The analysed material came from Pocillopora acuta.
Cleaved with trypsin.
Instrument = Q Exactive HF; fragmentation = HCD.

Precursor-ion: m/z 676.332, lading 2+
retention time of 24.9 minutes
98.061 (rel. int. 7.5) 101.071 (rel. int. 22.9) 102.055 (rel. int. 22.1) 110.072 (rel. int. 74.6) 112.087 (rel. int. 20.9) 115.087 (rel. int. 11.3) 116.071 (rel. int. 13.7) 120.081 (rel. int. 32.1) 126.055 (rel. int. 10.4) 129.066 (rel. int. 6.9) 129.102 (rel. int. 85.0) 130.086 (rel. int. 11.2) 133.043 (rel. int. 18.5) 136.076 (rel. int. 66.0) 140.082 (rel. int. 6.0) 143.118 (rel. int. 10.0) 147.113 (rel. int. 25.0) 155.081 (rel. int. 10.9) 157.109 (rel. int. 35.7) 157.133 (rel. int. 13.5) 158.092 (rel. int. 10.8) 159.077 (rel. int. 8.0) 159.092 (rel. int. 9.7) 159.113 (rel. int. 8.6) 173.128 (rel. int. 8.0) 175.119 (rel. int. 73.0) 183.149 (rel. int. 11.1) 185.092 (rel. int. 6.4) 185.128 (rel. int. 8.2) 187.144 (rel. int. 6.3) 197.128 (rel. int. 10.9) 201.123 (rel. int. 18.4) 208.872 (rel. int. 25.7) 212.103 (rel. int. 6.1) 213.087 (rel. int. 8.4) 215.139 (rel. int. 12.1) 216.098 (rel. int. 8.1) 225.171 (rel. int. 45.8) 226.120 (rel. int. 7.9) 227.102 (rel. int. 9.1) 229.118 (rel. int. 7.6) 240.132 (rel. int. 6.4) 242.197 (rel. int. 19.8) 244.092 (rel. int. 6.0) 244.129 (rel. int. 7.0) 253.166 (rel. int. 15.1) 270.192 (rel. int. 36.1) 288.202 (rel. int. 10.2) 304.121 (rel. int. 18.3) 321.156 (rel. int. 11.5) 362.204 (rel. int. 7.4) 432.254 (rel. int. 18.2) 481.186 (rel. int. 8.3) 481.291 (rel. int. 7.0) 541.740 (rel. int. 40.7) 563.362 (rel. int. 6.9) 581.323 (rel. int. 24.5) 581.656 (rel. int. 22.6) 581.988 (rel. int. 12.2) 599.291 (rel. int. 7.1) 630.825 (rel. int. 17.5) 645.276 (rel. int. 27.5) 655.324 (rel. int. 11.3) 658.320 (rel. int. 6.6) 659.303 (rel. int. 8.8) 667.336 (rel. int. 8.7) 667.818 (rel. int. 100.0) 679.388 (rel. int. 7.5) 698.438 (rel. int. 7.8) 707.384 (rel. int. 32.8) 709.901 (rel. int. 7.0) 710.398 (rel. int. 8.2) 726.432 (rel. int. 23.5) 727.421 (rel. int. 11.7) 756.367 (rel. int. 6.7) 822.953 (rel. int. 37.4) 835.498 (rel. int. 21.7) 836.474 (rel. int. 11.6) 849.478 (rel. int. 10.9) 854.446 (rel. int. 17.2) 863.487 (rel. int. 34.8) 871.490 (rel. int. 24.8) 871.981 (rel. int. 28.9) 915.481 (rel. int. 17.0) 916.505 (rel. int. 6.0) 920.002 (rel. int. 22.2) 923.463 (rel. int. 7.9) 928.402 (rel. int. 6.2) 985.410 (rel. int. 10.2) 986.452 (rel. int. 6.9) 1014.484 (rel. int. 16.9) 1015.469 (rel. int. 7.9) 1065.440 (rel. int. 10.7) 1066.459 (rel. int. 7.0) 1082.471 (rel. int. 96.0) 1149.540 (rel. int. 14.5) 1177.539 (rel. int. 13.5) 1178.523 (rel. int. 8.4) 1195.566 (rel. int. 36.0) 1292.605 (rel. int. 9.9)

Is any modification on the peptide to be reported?
Yes, it has carbamidomethylation on C9.

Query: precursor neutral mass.
Mass (neutral) 1350.649 Da, computed as (m/z − 1.00728) × 2.

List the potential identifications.
RIPGGPEFC[+57.0215]YR
Chance of being right: 0.99
Other candidates: nothing close

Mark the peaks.
- imm E, 102.055
- imm R-NH3, 112.087
- imm F, 120.081
- imm C(cam), 133.043
- imm Y, 136.076
- y1-H2O, 157.109
- y1-NH3, 158.092
- y1, 175.119
- int. PGG, 212.103
- a2, 242.197
- b2-NH3, 253.166
- b2, 270.192
- y2-NH3, 321.156
- y3-NH3, 481.186
- b5, 481.291
- y9++, 541.740
- y4, 645.276
- prec-H2O++, 667.336
- prec-NH3++, 667.818
- a7, 679.388
- b7, 707.384
- b8, 854.446
- y7, 928.402
- y8, 985.410
- b9, 1014.484
- y9-NH3, 1065.440
- y9, 1082.471
- b10, 1177.539
- y10-NH3, 1178.523
- y10, 1195.566

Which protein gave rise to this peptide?
Uncharacterized protein (pdam_00002946, A0A3M6U8U5, Pocillopora damicornis), residues 143 to 153.

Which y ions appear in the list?
y1, y4, y7, y8, y9 and y10.